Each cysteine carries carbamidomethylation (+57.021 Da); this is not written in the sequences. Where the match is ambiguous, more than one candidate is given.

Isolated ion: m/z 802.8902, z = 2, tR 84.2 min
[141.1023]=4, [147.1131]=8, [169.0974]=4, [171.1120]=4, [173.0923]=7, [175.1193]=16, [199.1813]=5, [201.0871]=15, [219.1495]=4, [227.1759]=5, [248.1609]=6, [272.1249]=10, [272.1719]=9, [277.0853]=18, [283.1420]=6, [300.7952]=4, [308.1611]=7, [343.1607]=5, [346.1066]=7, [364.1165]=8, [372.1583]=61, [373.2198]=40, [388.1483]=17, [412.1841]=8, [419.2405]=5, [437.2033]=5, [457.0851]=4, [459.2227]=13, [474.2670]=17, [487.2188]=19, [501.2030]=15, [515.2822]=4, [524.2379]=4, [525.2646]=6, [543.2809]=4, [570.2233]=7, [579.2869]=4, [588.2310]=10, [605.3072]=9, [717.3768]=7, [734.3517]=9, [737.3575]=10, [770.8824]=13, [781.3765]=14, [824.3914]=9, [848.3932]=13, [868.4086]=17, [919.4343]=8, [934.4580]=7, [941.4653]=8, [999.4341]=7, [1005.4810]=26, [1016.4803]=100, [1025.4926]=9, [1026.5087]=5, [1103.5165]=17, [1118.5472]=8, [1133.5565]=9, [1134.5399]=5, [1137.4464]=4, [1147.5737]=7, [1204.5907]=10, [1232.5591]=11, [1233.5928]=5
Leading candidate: (pyro)-QEFVIHSPTM(ox)TSTK (90%)
PTMs: cyclisation to pyroglutamate on the N-terminus and oxidation on M10 | Mass error: +6.6 ppm | Matched intensity: 24% | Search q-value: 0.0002 | From protein: Acyl-coenzyme A oxidase (Acox2, A6K0B3) | Organism: Rattus norvegicus | Order taken from the database: Q1-F3, P8-S12
Identified fragments: 1005.4810 [y9+], 487.2188 [b4+], 388.1483 [b3+], 868.4086 [y8+], 781.3765 [y7+], 459.2227 [a4+], 770.8824 [precursor-CH4SO++], 737.3575 [b6+], 824.3914 [b7+], 941.4653 [y9-CH4SO+], 147.1131 [y1+], 1118.5472 [y10+], 717.3768 [y7-CH4SO+], 248.1609 [y2+]

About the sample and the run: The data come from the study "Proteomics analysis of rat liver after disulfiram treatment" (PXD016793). The sample was obtained from Rattus norvegicus. The sample: strain: Sprague-Dawley; material: liver; treatment: none (standard diet alone); dose: 0 mg/kg body weight; medium: standard diet; time: 12 weeks. The proteins were cleaved with trypsin. Measured on Q Exactive (HCD).